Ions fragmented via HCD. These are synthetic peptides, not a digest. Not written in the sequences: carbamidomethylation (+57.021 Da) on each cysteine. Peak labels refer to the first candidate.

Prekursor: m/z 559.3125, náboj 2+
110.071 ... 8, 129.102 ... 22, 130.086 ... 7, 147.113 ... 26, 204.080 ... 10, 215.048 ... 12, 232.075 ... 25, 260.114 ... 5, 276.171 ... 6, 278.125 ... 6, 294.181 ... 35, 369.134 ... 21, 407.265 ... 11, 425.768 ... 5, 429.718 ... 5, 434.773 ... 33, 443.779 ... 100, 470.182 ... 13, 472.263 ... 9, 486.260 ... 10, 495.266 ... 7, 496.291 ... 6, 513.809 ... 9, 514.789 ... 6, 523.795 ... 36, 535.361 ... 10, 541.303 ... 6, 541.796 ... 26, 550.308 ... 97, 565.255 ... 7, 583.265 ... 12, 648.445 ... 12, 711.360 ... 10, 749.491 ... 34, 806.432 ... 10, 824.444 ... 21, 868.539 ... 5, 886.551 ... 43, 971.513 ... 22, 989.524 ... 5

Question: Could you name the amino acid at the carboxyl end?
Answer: The residue is lysine (K).

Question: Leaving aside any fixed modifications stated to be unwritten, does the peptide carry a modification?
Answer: No modification to report.

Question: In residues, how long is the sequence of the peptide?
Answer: Length: 9 residues.

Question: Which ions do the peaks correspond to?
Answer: 147.11 [y1 +K], 294.18 [y2 +F], 407.27 [y3 +I], 535.36 [y4 +K], 648.45 [y5 +L], 749.49 [y6 +T], 886.55 [y7 +H], 443.78 [y7^2+], 523.80 [y8^2+ +C], 232.08 [b2 +AC], 369.13 [b3 +H], 470.18 [b4 +T], 583.27 [b5 +L], 711.36 [b6 +K], 824.44 [b7 +I], 971.51 [b8 +F], 486.26 [b8^2+], 129.10 [y1-H2O], 130.09 [y1-NH3], 276.17 [y2-H2O], 868.54 [y7-H2O], 434.77 [y7-H2O^2+], 514.79 [y8-H2O^2+], 565.26 [b5-H2O], 806.43 [b7-H2O], 204.08 [a2], 550.31 [precursor-H2O^2+], 110.07 [H immonium]

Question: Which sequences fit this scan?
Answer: ACHTLKIFK (confident, 99%)

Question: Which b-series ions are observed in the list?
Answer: b2, b3, b4, b5, b6, b7 and b8.

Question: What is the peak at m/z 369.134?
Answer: m/z 369.134: b3, the first 3 residues (ACH), charge 1+.

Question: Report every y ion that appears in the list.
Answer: y1, y2, y3, y4, y5, y6, y7 and y8.